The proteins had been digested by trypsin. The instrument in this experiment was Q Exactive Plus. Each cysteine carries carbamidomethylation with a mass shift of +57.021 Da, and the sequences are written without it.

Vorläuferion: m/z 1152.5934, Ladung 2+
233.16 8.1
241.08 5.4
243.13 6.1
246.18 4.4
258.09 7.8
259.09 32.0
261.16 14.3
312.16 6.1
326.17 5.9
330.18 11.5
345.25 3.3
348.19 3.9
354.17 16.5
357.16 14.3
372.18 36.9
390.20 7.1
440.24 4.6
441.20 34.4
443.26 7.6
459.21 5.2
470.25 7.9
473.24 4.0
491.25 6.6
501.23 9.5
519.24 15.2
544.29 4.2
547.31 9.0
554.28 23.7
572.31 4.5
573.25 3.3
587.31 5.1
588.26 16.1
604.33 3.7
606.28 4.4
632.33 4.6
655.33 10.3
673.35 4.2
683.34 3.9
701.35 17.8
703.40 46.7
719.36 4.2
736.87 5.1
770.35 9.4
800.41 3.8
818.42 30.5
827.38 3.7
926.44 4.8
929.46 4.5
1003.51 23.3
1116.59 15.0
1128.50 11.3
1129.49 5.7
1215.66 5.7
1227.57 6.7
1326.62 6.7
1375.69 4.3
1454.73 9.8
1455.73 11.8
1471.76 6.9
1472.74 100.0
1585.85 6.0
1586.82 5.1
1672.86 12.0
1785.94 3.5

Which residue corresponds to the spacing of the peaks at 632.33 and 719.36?
The step is 87.03; serine (S) has residue mass 87.03 and matches it.

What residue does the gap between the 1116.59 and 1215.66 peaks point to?
The gap is 99.07, which matches valine (V), residue mass 99.07.

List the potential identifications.
  EEIFLSIPCVLGQN(deam)GVSDVVK - 99%

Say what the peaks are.
y14 (1472.74), y7 (703.40), b3 (372.18), b2 (259.09), y8 (818.42), y10 (1003.51), b6-H2O (701.35), b3-H2O (354.17), b4 (519.24), y11 (1116.59), internal IF (261.16), internal PCV (357.16), y16 (1672.86), y14-NH3 (1455.73), internal FLS-H2O (330.18), internal PCVLGQ (655.33), y14-H2O (1454.73), b4-H2O (501.23), y5 (547.31), internal IF-CO (233.16), internal IPCV (470.25), internal PC (258.09), internal EIF (390.20), a4 (491.25), internal EI (243.13), y12 (1215.66), b2-H2O (241.08), y14 2+ (736.87), b5 (632.33), y9-NH3 (929.46), y2 (246.18), y13 (1375.69), b6 (719.36), internal FLS (348.19), y8-H2O (800.41), y17 (1785.94), y3 (345.25)

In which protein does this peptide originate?
Lactate dehydrogenase C (LDHC, A0AC11EIN3), residues 285 to 305.